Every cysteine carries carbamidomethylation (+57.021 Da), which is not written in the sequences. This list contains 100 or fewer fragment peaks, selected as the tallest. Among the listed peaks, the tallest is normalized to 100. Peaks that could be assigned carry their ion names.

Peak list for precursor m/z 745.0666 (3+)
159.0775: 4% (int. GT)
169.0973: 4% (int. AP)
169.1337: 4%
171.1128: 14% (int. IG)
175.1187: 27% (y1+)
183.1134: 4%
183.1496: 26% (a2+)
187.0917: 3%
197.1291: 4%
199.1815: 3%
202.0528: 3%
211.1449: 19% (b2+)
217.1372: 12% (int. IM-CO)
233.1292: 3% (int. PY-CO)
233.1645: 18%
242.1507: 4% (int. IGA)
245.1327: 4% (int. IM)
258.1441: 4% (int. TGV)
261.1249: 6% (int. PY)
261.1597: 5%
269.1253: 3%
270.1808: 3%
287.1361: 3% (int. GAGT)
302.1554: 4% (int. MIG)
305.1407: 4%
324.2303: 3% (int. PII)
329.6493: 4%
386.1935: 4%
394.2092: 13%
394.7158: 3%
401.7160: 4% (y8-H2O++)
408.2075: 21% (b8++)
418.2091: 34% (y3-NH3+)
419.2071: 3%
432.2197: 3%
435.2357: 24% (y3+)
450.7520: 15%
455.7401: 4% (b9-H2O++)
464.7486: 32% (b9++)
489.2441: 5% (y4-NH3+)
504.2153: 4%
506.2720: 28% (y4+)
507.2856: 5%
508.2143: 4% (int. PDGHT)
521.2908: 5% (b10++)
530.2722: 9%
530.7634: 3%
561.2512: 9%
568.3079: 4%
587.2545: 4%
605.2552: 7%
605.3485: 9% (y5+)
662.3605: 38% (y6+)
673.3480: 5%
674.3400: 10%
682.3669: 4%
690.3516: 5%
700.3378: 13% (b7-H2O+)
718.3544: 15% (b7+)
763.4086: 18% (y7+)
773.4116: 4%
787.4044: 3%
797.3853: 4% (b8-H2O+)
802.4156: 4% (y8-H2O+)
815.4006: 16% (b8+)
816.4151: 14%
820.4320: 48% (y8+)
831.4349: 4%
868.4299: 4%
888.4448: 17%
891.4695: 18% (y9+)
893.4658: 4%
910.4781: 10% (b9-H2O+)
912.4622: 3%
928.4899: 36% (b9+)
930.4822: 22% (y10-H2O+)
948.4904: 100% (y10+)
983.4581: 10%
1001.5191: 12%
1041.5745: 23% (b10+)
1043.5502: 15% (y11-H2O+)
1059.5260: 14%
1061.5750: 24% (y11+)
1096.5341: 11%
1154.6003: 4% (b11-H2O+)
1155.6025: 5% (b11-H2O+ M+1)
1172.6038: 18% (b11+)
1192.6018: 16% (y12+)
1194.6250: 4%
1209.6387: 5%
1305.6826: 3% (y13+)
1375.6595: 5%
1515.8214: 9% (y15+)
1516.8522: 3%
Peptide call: LPPDGHTPIIMIGAGTGVAPYR
Estimated confidence: confident
Mods: none
Chemical formula: C101H161N27O28S
Theoretical neutral mass: 2232.1725 Da
Explained intensity: 73%
Backbone bonds with an ion: 15 of 21
Precursor neutral mass: 2232.178 Da

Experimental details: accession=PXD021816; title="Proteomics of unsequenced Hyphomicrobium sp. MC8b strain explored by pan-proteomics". Sample origin: Hyphomicrobium sp. MC8b. Recorded for this sample: strain: MC8b; material: cells; medium: mineral minimal medium; time: exponential phase; genome: PRJEB40967. Peptides were generated by digestion with trypsin. Source instrument: Q Exactive HF.